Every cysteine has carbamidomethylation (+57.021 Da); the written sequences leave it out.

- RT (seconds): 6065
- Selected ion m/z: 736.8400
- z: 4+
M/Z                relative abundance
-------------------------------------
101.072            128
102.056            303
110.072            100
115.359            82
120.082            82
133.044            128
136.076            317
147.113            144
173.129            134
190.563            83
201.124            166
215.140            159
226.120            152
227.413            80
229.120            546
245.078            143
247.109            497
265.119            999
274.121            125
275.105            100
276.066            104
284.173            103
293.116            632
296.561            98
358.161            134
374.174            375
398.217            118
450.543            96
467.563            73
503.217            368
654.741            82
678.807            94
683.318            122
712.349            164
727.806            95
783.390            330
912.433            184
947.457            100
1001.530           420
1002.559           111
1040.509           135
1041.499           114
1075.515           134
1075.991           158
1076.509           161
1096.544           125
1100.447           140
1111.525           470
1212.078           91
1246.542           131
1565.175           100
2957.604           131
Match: EYVELCDAAGRPDQ(deam)EVAQEAWQNHK [60%] / EYVELCDAAGRPDQEVAQEAWQNHK isolated at M+1 [30%]
The 1 Da shift has two readings: isotope or deamidation.
From protein: Ubiquitin carboxyl-terminal hydrolase 11 (USP11, P51784)
Peak assignments for the leading candidate:
101.072  immonium Q
102.056  a1
110.072  immonium H
133.044  immonium C(cam)
136.076  immonium Y
147.113  y1
201.124  int(VE-CO)
229.120  int(VE)
245.078  int(DQ(deam))
265.119  a2
274.121  int(LC)
275.105  b2-H2O
276.066  int(CD)
284.173  y2
293.116  b2
358.161  int(Q(deam)EV)
374.174  b3-H2O
398.217  y3
503.217  b4-H2O
712.349  y5
783.390  y6
912.433  y7
947.457  y16^2+
1040.509  y8
1075.991  y19^2+
1111.525  y9
1246.542  b11-H2O

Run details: Species: Homo sapiens. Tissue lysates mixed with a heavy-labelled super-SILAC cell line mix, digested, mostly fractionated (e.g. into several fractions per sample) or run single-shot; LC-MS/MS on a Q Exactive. The peptides come from proteins digested with trypsin. The fragmentation method was HCD.